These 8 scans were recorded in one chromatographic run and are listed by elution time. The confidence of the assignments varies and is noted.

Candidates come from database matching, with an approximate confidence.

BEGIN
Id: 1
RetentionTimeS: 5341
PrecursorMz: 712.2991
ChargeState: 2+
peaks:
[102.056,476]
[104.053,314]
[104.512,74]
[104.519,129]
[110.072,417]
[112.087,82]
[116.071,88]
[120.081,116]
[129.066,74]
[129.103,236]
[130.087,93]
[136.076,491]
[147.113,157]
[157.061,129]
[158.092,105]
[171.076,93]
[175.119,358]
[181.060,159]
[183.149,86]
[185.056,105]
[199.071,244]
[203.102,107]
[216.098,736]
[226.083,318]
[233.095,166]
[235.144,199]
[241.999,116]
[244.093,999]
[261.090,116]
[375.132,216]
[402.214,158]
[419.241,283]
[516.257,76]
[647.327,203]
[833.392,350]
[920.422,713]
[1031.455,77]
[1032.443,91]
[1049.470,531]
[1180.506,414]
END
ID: NEMESGENNPFR, probability 99%
Modifications: none; Explained intensity: 70%; Source protein: Peptidase, M16 family (L490_3720, A0ABR4RMK5); Precursor neutral mass: 1422.584 Da
Explained peaks: imm. E = 102.056 | imm. M = 104.053 | imm. R-NH3 = 112.087 | imm. F = 120.081 | y1-NH3 = 158.092 | y1 = 175.119 | a2 = 216.098 | b2-H2O = 226.083 | internal EM-CO = 233.095 | b2 = 244.093 | internal EM = 261.090 | b3 = 375.132 | y3-NH3 = 402.214 | y3 = 419.241 | y4-NH3 = 516.257 | y5 = 647.327 | y7 = 833.392 | y8 = 920.422 | y9-H2O = 1031.455 | y9-NH3 = 1032.443 | y9 = 1049.470 | y10 = 1180.506

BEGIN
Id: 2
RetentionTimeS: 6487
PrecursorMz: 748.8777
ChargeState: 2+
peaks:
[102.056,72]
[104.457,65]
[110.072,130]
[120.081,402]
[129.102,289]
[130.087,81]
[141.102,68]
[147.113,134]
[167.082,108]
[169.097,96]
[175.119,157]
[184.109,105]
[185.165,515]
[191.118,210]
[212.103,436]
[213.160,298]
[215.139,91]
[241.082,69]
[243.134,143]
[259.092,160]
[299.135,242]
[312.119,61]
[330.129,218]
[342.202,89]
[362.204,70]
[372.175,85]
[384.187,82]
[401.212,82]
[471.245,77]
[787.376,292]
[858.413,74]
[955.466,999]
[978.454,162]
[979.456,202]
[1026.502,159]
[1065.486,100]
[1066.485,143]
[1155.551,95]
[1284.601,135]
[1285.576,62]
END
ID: VIEEAPAPGMTPER, probability 99%
Modifications: none; Explained intensity: 56%; Source protein: Acetyl-CoA carboxylase, biotin carboxylase subunit (L490_4780, A0ABR4RFS4); Precursor neutral mass: 1495.741 Da
Explained peaks: imm. E = 102.056 | internal AP-CO = 141.102 | internal AP = 169.097 | y1 = 175.119 | a2 = 185.165 | b2 = 213.160 | internal IE-CO = 215.139 | internal EE-H2O = 241.082 | internal IE = 243.134 | internal EE = 259.092 | internal EEA-H2O = 312.119 | internal EEA = 330.129 | b3 = 342.202 | internal IEE = 372.175 | y3-NH3 = 384.187 | y3 = 401.212 | b4 = 471.245 | y7 = 787.376 | y8 = 858.413 | y9 = 955.466 | y10 = 1026.502 | y11 = 1155.551

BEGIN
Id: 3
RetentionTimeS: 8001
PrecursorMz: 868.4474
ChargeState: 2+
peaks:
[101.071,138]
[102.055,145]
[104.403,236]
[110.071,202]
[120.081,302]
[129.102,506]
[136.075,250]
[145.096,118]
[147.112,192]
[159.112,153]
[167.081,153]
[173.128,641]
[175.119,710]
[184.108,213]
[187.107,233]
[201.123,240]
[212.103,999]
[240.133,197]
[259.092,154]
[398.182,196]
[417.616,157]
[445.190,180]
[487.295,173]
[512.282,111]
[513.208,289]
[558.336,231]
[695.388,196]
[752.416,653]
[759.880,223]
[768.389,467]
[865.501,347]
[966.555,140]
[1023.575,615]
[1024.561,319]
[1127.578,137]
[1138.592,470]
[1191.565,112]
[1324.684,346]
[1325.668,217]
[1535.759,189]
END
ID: TVPNWDGTLGHAQAIR, probability 99%
Modifications: none; Explained intensity: 67%; Source protein: Glutathione hydrolase proenzyme (ggt_1, A0ABR4RG73); Precursor neutral mass: 1734.880 Da
Explained peaks: imm. Q = 101.071 | imm. H = 110.071 | a2 = 173.128 | y1 = 175.119 | internal PN-CO = 184.108 | b2 = 201.123 | internal PN = 212.103 | internal PNW = 398.182 | y4 = 487.295 | y10 2+ = 512.282 | internal PNWD = 513.208 | y5 = 558.336 | y6 = 695.388 | y7 = 752.416 | y14-NH3 2+ = 759.880 | y14 2+ = 768.389 | y8 = 865.501 | y9 = 966.555 | y10 = 1023.575 | y11 = 1138.592 | y12 = 1324.684 | y14 = 1535.759

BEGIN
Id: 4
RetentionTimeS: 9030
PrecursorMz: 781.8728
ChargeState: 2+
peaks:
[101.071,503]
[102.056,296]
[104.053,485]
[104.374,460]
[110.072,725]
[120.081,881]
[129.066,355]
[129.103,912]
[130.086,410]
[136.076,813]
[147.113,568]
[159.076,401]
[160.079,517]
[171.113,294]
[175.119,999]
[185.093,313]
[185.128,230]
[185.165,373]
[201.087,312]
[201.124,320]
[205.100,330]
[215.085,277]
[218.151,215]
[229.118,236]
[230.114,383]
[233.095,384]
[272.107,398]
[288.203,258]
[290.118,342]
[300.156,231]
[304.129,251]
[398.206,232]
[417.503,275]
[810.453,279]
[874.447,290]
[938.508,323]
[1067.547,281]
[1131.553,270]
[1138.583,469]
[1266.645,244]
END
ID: MTGAAEQYM[+15.9949]YILR, probability 99%
Modifications: oxidation on M9; Explained intensity: 44%; Source protein: Ribonucleoside-diphosphate reductase subunit beta (L490_4200, A0ABR4RJ56); Precursor neutral mass: 1561.731 Da
Explained peaks: imm. Q = 101.071 | imm. E = 102.056 | imm. M = 104.053 | imm. Y = 136.076 | y1 = 175.119 | a2 = 205.100 | b2-H2O = 215.085 | internal TGA = 230.114 | b2 = 233.095 | b3-H2O = 272.107 | y2 = 288.203 | b3 = 290.118 | y6-CH4SO = 810.453 | y6 = 874.447 | y7-CH4SO = 938.508 | y8-CH4SO = 1067.547 | y8 = 1131.553 | y11-CH4SO = 1266.645

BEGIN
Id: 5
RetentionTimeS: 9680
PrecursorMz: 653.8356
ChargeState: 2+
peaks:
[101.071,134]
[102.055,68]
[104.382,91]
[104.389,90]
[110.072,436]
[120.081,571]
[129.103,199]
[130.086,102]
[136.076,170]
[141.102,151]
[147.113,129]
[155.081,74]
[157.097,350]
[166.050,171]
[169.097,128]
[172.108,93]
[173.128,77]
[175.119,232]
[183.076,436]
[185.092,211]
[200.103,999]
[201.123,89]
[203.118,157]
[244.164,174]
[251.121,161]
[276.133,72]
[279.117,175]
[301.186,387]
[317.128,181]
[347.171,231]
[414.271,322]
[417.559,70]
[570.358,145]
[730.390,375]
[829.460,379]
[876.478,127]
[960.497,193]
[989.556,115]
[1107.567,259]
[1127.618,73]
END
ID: AQFMVC[+57.0215]GVLGPK, probability 99%
Modifications: carbamidomethylation on C6; Explained intensity: 71%; Source protein: Peptidase dimerization domain protein (L490_2099, A0ABR4REK4); Precursor neutral mass: 1305.657 Da
Explained peaks: imm. Q = 101.071 | imm. F = 120.081 | y1-H2O = 129.103 | y1-NH3 = 130.086 | y1 = 147.113 | internal GP = 155.081 | internal GV = 157.097 | a2 = 172.108 | b2-NH3 = 183.076 | b2 = 200.103 | y2 = 244.164 | internal FM-CO = 251.121 | internal QF = 276.133 | internal FM = 279.117 | y3 = 301.186 | internal VC[+57.0215]G = 317.128 | b3 = 347.171 | y4 = 414.271 | y6 = 570.358 | y7 = 730.390 | y8 = 829.460 | y9 = 960.497 | y10 = 1107.567

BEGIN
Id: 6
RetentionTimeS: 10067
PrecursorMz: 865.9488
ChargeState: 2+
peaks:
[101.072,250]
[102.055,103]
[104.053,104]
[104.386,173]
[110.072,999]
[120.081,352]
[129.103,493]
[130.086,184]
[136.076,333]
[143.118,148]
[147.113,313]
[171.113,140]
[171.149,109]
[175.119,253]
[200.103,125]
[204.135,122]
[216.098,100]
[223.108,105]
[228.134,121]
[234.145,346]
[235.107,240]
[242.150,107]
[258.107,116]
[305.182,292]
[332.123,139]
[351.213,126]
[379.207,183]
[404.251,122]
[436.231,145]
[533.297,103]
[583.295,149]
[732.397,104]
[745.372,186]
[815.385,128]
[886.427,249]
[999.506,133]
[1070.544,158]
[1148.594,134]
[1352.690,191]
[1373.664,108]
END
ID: AGIHGFTMALAQEVASK, probability 99%
Modifications: none; Explained intensity: 77%; Source protein: Acetoacetyl-CoA reductase (phbB, A0ABR4RDS3); Precursor neutral mass: 1729.883 Da
Explained peaks: a2 = 101.072 | imm. E = 102.055 | imm. M = 104.053 | imm. H = 110.072 | imm. F = 120.081 | y1-H2O = 129.103 | y1-NH3 = 130.086 | internal GI-CO = 143.118 | y1 = 147.113 | internal GI = 171.113 | internal AQ = 200.103 | y2 = 234.145 | b3 = 242.150 | internal QE = 258.107 | y3 = 305.182 | a4 = 351.213 | b4 = 379.207 | y4 = 404.251 | b5 = 436.231 | y5 = 533.297 | b6 = 583.295 | y7 = 732.397 | y14 2+ = 745.372 | b8 = 815.385 | b9 = 886.427 | b10 = 999.506 | b11 = 1070.544 | y11 = 1148.594 | y13 = 1352.690

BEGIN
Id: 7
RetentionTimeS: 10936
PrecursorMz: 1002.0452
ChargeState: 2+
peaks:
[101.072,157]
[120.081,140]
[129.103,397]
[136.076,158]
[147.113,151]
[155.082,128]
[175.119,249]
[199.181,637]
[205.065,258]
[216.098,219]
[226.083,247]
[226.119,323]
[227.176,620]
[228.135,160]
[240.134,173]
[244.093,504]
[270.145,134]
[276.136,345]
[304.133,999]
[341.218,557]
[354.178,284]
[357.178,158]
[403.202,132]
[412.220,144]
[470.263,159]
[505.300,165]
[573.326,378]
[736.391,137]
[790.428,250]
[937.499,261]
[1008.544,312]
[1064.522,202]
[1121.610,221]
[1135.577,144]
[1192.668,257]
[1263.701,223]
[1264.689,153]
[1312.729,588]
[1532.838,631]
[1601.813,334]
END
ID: unknown
Precursor neutral mass: 2002.076 Da
Part of the spectrum fits: M[+15.9949]GVVPQQLAGGDVYPSLEK, charge 2, m/z 1002.50; its peaks: y1 = 147.113 | b2 = 205.065 | b3 = 304.133 | b4 = 403.202 | y5 = 573.326 | y6 = 736.391 | y10 = 1064.522 | y15 = 1601.813

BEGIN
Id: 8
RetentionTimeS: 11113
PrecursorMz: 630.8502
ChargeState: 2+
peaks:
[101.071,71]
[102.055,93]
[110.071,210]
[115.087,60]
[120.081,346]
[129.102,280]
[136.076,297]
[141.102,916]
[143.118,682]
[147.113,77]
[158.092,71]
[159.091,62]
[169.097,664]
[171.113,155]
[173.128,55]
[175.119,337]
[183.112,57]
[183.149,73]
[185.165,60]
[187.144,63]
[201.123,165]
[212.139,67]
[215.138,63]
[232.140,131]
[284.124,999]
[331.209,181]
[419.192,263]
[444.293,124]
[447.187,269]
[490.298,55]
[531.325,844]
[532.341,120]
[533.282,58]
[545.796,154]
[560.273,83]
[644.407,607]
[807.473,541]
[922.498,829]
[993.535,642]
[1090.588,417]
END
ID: AVPADYLSIVGR, probability 99%
Modifications: none; Explained intensity: 82%; Source protein: Malonyl-CoA synthase (L490_3206, A0ABR4R9R2); Precursor neutral mass: 1259.686 Da
Explained peaks: imm. Y = 136.076 | internal PA-CO = 141.102 | a2 = 143.118 | y1-NH3 = 158.092 | internal PA = 169.097 | b2 = 171.113 | internal LS-CO = 173.128 | y1 = 175.119 | internal LS-H2O = 183.112 | internal LS = 201.123 | y2 = 232.140 | internal PAD = 284.124 | y3 = 331.209 | y4 = 444.293 | internal PADY = 447.187 | y5 = 531.325 | y10 2+ = 545.796 | internal PADYL = 560.273 | y6 = 644.407 | y7 = 807.473 | y8 = 922.498 | y9 = 993.535 | y10 = 1090.588

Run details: Sample source (organism): Bordetella bronchiseptica. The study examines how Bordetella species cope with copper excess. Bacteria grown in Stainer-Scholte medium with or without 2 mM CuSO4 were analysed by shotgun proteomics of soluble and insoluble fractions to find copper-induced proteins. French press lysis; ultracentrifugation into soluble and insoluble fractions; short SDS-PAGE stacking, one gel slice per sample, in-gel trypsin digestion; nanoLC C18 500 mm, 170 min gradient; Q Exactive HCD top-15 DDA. Experimental condition: material: cells; medium: Stainer-Scholte medium. Peptides were generated by digestion with trypsin. Acquisition was done on Q Exactive.